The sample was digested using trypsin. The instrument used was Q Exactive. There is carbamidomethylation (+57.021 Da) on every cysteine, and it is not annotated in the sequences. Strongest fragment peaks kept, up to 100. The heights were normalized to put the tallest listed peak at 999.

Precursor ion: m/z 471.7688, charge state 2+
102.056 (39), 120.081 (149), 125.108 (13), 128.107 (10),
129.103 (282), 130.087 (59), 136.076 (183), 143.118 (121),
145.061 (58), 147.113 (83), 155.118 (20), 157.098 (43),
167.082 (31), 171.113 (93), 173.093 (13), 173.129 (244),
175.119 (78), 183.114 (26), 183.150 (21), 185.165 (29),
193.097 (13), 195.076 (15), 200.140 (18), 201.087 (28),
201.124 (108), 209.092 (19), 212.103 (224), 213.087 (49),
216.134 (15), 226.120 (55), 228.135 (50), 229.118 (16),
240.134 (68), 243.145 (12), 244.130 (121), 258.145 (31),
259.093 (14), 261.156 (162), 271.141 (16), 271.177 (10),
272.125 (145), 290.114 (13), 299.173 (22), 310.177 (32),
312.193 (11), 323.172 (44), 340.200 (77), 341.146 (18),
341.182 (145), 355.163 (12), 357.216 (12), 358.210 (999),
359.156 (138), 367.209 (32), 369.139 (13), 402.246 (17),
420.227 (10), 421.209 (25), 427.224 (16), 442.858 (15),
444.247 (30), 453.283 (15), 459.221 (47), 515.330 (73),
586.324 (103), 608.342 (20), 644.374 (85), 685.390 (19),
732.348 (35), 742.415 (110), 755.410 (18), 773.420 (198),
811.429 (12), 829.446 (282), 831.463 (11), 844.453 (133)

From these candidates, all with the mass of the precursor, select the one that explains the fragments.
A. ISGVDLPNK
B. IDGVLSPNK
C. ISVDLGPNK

A fits best. Counting the matched b and y ions gives 10 for A, 5 for B and 6 for C.

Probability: 99%
Peak annotations: 129.10 y1-H2O, 130.09 y1-NH3, 145.06 internal SG, 147.11 y1, 157.10 internal GV, 173.13 a2, 183.11 b2-H2O, 201.12 b2, 212.10 internal PN, 229.12 internal DL, 240.13 b3-H2O, 243.15 y2-H2O, 244.13 y2-NH3, 258.15 b3, 261.16 y2, 272.13 internal GVD, 340.20 y3-H2O, 341.18 y3-NH3, 357.22 b4, 358.21 y3, 359.16 internal SGVD, 453.28 y4-H2O, 586.32 y5, 685.39 y6, 742.42 y7, 811.43 y8-H2O, 829.45 y8
Probable co-eluting peptide: VAEELNIR, 2+, precursor 472.27. Ions: 171.11 b2, 175.12 y1, 402.25 y3, 515.33 y4, 644.37 y5, 773.42 y6, 844.45 y7